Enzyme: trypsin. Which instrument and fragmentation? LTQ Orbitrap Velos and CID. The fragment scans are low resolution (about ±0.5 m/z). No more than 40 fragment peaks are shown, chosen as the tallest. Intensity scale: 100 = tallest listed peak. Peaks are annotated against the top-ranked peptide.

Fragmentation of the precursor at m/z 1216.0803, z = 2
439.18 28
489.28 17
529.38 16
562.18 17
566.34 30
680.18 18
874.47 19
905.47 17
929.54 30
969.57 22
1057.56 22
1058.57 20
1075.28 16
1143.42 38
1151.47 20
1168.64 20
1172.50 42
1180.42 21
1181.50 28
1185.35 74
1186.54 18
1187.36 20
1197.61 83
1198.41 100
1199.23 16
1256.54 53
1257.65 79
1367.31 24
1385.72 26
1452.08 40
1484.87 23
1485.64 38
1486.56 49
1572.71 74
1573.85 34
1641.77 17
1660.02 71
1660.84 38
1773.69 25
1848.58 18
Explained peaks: y(5) 566.34 | y(8) +SYL 929.54 | y(9) +Q 1057.56 | y(11) +AQ[Deamidated] 1257.65 | y(12) +Q 1385.72 | y(13) +T 1486.56 | y(15) +SS 1660.84 | y(10)-H2O 1168.64 | b(14)-NH3 1572.71
What it could be:
#1 FESFFLSSTQAQ[Deamidated]QSYLQGFSK (40%)
#2 FESFFLSSTQAQQ[Deamidated]SYLQGFSK (30%)
#3 FESFFLSSTQ[Deamidated]AQQSYLQGFSK (25%)
Neutral mass: 2430.146 Da